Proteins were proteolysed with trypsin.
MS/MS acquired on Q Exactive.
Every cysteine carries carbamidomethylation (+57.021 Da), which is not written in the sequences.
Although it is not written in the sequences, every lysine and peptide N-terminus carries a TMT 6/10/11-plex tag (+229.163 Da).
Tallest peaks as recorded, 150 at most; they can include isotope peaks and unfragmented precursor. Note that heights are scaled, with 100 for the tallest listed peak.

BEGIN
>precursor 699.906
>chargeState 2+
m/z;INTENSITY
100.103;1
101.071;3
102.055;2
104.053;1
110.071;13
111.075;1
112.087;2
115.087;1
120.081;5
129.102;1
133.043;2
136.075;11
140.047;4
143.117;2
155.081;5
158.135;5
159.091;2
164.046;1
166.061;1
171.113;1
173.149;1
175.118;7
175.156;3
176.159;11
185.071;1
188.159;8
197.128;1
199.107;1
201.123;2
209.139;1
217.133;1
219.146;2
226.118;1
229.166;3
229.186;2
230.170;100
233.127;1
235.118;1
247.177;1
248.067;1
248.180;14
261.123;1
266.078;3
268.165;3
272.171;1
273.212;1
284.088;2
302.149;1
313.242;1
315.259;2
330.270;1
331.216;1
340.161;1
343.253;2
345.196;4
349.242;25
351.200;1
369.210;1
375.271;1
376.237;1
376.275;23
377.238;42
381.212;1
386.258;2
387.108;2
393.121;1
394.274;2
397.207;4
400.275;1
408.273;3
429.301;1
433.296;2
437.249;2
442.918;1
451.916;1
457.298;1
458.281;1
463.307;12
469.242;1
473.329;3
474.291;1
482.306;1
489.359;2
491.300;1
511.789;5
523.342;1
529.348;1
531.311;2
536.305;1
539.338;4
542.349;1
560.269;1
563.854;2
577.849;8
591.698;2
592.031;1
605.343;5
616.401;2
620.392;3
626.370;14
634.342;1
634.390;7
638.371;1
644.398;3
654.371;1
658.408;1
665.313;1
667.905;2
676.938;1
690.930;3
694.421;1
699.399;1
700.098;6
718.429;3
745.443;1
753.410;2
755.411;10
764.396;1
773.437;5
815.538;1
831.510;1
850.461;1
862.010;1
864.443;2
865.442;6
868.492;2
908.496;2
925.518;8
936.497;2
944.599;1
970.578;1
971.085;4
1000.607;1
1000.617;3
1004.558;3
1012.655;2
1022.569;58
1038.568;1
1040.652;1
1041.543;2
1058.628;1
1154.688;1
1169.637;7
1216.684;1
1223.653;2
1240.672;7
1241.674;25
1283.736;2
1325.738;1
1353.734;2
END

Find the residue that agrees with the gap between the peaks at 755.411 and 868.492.
A residue mass of 113.084, that of leucine or isoleucine (L/I), matches the observed gap of 113.081.

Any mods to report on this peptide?
Modifications to report: none.

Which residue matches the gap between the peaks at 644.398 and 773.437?
Gap 129.039: glutamate (E), residue mass 129.043.

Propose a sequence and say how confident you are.
  FPGLEYSK (confidence 99%)

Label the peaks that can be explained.
102.055 -> imm. E, 120.081 -> imm. F, 136.075 -> imm. Y, 230.170 -> intact tag, 268.165 -> internal PGL, 349.242 -> a1, 376.275 -> y1, 377.238 -> b1, 397.207 -> internal PGLE, 463.307 -> y2, 474.291 -> b2, 511.789 -> y7++, 531.311 -> b3, 560.269 -> internal PGLEY, 616.401 -> a4, 626.370 -> y3, 644.398 -> b4, 745.443 -> a5, 755.411 -> y4, 773.437 -> b5, 868.492 -> y5, 908.496 -> y6-NH3, 925.518 -> y6, 936.497 -> b6, 1004.558 -> y7-H2O, 1022.569 -> y7